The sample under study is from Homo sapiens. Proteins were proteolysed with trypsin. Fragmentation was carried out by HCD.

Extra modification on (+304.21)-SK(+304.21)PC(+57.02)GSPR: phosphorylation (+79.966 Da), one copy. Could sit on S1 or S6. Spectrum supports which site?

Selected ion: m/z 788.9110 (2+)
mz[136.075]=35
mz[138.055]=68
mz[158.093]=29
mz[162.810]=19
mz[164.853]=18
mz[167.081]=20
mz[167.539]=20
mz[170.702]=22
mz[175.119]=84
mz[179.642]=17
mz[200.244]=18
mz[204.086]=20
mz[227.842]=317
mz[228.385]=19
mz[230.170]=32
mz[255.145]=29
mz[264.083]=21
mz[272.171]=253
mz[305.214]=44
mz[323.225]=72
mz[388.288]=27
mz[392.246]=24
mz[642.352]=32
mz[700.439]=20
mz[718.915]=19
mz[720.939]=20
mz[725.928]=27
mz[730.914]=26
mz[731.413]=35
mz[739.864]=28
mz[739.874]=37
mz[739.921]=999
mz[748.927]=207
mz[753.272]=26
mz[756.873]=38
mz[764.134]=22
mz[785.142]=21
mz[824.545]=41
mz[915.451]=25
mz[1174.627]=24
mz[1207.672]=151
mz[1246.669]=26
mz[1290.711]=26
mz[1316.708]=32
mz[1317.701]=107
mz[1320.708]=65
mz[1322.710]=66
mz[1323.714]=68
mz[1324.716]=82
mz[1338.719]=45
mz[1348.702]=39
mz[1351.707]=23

S6 carries the modification: (+304.21)-SK(+304.21)PC(+57.02)GS(+79.97)PR. A fit to b1 at 392.246, y6 at 753.272 and b2 at 824.545 is obtained with S6 and not with S1.

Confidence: 95%
Fragment matches: 175.119 -> y1, 272.171 -> y2, 753.272 -> y6, 392.246 -> b1, 824.545 -> b2, 158.093 -> y1-NH3, 255.145 -> y2-NH3, 1207.672 -> b6-H3PO4, 739.921 -> precursor-H3PO4 2+, 305.214 -> cleaved tag